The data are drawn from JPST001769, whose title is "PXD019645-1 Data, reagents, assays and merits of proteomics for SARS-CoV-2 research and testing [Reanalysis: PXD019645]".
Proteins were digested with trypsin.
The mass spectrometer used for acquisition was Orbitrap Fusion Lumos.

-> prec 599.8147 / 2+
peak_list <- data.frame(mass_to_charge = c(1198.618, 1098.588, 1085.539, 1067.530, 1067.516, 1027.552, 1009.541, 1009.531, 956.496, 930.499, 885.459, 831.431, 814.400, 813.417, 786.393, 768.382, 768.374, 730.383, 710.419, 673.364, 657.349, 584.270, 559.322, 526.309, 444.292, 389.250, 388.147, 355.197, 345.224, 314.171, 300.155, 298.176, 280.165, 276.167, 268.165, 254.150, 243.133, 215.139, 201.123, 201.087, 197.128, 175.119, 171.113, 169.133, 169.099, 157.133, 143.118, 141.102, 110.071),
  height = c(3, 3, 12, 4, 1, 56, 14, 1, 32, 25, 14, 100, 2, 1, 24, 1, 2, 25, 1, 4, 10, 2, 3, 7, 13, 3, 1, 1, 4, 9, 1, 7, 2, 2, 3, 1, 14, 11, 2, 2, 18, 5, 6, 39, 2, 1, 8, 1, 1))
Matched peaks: 175.12 is y1; 276.17 is y2; 389.25 is y3; 526.31 is y4; 657.35 is y5; 786.39 is y6; 885.46 is y7; 956.50 is y8; 1085.54 is y9; 243.13 is b2; 314.17 is b3; 768.38 is y6-18; 1067.53 is y9-18; 215.14 is a2; 1198.62 is prec; 300.16 is int(EAV); 110.07 is Imm-H
Ranked matches:
1) IEAVEMHLTR (firm)
Error: -2.3 ppm
Explained intensity: 31%
Bond coverage: 9 of 9
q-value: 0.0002